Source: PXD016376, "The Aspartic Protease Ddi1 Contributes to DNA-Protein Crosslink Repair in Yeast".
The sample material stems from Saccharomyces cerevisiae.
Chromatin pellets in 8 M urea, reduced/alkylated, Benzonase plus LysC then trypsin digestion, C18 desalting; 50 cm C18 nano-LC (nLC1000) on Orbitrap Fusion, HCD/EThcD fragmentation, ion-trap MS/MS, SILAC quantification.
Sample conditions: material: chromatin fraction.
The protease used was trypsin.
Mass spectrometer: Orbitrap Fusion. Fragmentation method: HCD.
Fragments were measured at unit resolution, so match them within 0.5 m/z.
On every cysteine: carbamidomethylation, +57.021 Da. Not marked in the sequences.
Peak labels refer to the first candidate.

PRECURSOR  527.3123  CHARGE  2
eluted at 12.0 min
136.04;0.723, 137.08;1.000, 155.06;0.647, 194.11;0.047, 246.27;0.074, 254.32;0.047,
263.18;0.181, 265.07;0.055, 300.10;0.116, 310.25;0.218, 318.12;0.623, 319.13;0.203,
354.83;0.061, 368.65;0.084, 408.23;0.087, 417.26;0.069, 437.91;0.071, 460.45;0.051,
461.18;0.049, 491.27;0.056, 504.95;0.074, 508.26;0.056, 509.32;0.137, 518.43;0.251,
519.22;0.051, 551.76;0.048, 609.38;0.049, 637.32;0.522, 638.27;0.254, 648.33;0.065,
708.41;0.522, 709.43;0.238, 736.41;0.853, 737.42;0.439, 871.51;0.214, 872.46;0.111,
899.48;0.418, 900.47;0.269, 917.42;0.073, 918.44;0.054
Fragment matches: 155.06 (y1); 318.12 (y2); 417.26 (y3); 408.23 (b3); 509.32 (b4); 637.32 (b5); 736.41 (b6); 368.65 (b6^2); 899.48 (b7); 137.08 (y1-18); 300.10 (y2-18); 263.18 (b2-17); 491.27 (b4-18); 609.38 (a5); 871.51 (a7); 518.43 (parent-18^2); 136.04 (immonium Y); 638.27 (b5 isotope); 737.42 (b6 isotope); 900.47 (b7 isotope)
Candidate: R[Label:13C(6)15N(4)]LQTQVYK[Label:13C(6)15N(2)] (99%)
PTMs: a heavy SILAC label on R1 and a heavy SILAC label on K8; Molecular formula: C34[13C]12H78N8[15N]6O13; Theoretical neutral mass: 1052.6097 Da; Matched intensity: 76%; Cleavages seen: 5 of 7; Order not fixed by the main ion series: R1-Q3